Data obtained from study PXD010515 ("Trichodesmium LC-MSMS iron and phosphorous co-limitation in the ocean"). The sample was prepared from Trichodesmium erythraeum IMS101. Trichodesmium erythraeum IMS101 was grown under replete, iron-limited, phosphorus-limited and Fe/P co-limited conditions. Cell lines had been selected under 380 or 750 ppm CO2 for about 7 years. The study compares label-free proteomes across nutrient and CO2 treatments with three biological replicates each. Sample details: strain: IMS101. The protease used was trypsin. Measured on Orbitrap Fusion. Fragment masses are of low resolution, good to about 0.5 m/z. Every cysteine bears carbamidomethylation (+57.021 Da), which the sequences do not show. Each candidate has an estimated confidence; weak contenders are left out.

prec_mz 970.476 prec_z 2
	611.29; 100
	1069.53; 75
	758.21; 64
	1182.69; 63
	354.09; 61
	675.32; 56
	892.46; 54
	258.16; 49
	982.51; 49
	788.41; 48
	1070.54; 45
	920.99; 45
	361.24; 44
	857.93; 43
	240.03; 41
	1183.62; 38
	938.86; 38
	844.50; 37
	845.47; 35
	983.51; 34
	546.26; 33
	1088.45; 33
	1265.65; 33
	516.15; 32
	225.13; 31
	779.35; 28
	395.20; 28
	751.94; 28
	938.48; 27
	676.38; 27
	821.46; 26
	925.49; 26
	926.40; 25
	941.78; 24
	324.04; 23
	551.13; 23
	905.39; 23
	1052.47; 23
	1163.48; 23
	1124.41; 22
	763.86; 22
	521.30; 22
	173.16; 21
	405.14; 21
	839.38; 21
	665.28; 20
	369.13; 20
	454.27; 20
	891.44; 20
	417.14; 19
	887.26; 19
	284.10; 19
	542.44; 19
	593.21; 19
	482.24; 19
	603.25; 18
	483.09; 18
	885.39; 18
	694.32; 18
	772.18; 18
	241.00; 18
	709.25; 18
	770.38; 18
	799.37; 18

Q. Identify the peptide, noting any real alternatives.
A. [Gln->pyro-Glu]-QLEQEM[Oxidation]LSGHIEGQTLK
Match probability: 0.99
Next best: n/a

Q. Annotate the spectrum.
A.
y3 361.24
y5 546.26
y6 675.32
y7 788.41
y8 925.49
y9 982.51
y10 1069.53
y11 1182.69
y12²⁺ 665.28
b2 225.13
b3 354.09
b4 482.24
b5 611.29
b6 758.21
b11 1265.65
y7-H2O 770.38
y10-NH3 1052.47
b5-H2O 593.21
a4 or y8-H2O²⁺ 454.27
y6 isotope 676.38
y9 isotope 983.51
y10 isotope 1070.54
y11 isotope 1183.62